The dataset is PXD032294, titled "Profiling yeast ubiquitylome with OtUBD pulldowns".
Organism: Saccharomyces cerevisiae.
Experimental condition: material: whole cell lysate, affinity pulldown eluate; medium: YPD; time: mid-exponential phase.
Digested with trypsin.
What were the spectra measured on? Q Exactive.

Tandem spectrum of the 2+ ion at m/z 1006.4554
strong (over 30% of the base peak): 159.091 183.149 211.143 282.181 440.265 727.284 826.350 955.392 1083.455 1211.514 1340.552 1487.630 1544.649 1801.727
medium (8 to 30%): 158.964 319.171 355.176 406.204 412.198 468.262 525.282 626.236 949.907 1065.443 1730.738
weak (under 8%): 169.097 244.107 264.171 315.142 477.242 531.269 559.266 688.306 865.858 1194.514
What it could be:
#1 LPAWGFEQQEVTC(mmts)ASSGR (confident, 99%)
Formula: C86H130N24O28S2
Theoretical neutral mass: 2010.8928 Da
Error: +1.7 ppm
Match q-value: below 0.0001
From protein: Dolichyl-phosphate-mannose--protein mannosyltransferase 1 (PMT1, P33775)
Protein positions: 486-503
Species: Saccharomyces cerevisiae
Residues the ladder does not order: S16-R18
Annotation:
319.171,y3+
406.204,y4+
477.242,y5+
626.236,y6+
727.284,y7+
826.350,y8+
955.392,y9+
1083.455,y10+
1211.514,y11+
1340.552,y12+
1487.630,y13+
1544.649,y14+
1730.738,y15+
865.858,y15++
949.907,y17++
211.143,b2+
282.181,b3+
468.262,b4+
525.282,b5+
1065.443,y10-H2O+
264.171,b3-H2O+
183.149,a2+
440.265,a4+
169.097,int. PA
244.107,int. WG
315.142,int. AWG
355.176,int. PAW
412.198,int. PAWG
559.266,int. PAWGF
688.306,int. PAWGFE
159.091,imm W